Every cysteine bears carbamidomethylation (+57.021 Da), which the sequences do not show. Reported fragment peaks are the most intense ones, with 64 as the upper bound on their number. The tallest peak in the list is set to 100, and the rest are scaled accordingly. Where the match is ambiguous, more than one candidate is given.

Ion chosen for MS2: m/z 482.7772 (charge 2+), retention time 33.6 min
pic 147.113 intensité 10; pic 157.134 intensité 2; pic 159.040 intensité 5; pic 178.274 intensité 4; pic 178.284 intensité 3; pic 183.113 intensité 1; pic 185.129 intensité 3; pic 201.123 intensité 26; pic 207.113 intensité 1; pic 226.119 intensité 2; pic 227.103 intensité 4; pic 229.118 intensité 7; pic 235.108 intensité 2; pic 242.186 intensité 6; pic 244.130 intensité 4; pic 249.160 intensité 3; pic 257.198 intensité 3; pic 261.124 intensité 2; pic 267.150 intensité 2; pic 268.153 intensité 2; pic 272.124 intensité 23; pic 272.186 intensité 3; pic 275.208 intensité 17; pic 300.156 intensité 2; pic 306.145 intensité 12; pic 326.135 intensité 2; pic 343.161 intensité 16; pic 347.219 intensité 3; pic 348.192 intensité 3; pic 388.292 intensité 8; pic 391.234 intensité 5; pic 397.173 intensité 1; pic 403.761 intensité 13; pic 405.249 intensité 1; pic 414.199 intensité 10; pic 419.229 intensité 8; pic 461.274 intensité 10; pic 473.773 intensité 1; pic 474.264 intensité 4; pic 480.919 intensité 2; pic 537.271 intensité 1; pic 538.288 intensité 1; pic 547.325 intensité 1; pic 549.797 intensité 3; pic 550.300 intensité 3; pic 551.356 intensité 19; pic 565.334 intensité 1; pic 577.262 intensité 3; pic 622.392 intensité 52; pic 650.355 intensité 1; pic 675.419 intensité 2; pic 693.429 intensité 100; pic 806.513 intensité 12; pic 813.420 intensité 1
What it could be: {"(carb)-DIAAYIKK": "85%", "other": "15%"}
PTMs: carbamylation on the N-terminus
Elemental formula: C44H73N11O13
Calculated mass: 963.5389 Da
Matched intensity: 78%
Backbone bonds with an ion: 7 of 7
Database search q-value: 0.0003
Protein's organism: Homo sapiens
Observed mass: 963.540 Da
Annotation:
147.11: y1+
157.13: int(IA-CO)
159.04: b1+
185.13: int(IA)
207.11: int(AY-CO)
235.11: int(AY)
242.19: int(IK)
244.13: a2+
257.20: y2-H2O+
272.12: b2+
275.21: y2+
306.15: int(AAY)
343.16: b3+
347.22: y6++
348.19: int(AYI)
388.29: y3+
403.76: y7++
405.25: int(YIK)
414.20: b4+
419.23: int(IAAY)
473.77: parent-H2O++
474.26: parent-NH3++
551.36: y4+
577.26: b5+
622.39: y5+
693.43: y6+
806.51: y7+

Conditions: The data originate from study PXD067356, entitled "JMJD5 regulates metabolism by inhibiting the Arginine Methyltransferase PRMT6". Species listed for the study: Homo sapiens and Mus musculus. Sample details: genotype: JMJD5 wild type. Peptides were produced with trypsin as the protease. Data were collected with HCD fragmentation on Orbitrap Fusion Lumos.